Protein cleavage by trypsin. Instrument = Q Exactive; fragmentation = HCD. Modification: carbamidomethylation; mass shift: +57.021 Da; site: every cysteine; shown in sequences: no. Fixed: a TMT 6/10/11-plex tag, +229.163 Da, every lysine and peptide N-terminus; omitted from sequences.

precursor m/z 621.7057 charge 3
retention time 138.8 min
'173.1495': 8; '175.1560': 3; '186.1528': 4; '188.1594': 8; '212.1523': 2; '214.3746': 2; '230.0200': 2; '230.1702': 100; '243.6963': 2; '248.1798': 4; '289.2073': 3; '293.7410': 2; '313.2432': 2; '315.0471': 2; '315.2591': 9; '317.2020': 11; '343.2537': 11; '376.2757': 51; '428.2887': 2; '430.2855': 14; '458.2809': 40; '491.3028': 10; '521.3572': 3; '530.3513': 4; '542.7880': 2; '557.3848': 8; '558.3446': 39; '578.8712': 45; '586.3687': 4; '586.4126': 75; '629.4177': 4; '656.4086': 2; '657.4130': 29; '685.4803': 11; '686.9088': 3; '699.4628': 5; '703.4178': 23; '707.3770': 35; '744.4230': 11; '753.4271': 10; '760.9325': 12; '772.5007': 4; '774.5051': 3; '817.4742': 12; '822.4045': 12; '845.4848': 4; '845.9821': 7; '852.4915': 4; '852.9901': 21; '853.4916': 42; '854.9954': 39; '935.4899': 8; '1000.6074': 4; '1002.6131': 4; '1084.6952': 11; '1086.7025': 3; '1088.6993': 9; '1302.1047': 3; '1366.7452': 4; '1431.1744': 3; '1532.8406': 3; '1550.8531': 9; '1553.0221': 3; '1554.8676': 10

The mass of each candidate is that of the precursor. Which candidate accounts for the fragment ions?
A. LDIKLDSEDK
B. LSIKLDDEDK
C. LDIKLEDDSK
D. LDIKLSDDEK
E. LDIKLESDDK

A; LDIKLDSEDK. b and y ions matched to peaks: 13 for A, 7 for B, 9 for C, 9 for D and 11 for E.

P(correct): 0.99
Marked peaks:
* 376.28 = y1
* 491.30 = y2
* 707.38 = y4
* 822.40 = y5
* 935.49 = y6
* 703.42 = y8 2+
* 760.93 = y9 2+
* 343.25 = b1
* 458.28 = b2
* 521.36 = b5 2+
* 578.87 = b6 2+
* 686.91 = b8 2+
* 744.42 = b9 2+
* 315.26 = a1
* 430.29 = a2
* 699.46 = int(DIKL)
* 230.17 = cleaved tag